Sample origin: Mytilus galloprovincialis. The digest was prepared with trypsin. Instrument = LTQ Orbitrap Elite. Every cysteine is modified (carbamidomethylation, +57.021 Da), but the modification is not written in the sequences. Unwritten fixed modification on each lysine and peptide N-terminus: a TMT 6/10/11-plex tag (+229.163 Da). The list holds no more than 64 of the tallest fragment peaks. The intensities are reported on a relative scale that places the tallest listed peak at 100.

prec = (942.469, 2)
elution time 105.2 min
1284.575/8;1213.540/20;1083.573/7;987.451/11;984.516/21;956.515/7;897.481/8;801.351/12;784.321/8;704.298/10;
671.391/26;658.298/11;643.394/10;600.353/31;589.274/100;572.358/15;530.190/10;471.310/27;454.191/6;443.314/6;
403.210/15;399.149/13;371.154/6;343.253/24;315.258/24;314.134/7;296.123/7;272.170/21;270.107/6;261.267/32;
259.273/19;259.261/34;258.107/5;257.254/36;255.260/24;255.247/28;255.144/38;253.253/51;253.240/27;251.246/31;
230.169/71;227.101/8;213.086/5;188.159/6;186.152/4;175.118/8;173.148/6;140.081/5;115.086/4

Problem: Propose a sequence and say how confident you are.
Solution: LQEAPESVPN(+0.98)GEMPR (prob. 0.99)

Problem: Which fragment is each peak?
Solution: 175.118 = y1; 213.086 = internal-PN(+0.98); 227.101 = internal-PE; 230.169 = cleaved tag; 255.144 = y2-NH3; 258.107 = internal-QE; 270.107 = internal-PN(+0.98)G; 272.170 = y2; 296.123 = internal-PES-H2O; 314.134 = internal-PES; 315.258 = a1; 343.253 = b1; 399.149 = internal-PN(+0.98)GE; 403.210 = y3; 443.314 = a2; 471.310 = b2; 530.190 = internal-PN(+0.98)GEM; 572.358 = a3; 589.274 = y5; 600.353 = b3; 643.394 = a4; 671.391 = b4; 704.298 = y6; 784.321 = y7-NH3; 801.351 = y7; 897.481 = b6; 956.515 = a7; 984.516 = b7; 987.451 = y9; 1083.573 = b8; 1213.540 = y11; 1284.575 = y12

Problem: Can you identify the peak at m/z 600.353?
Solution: It is b3 at m/z 600.353: the first 3 residues (LQE), charge 1+.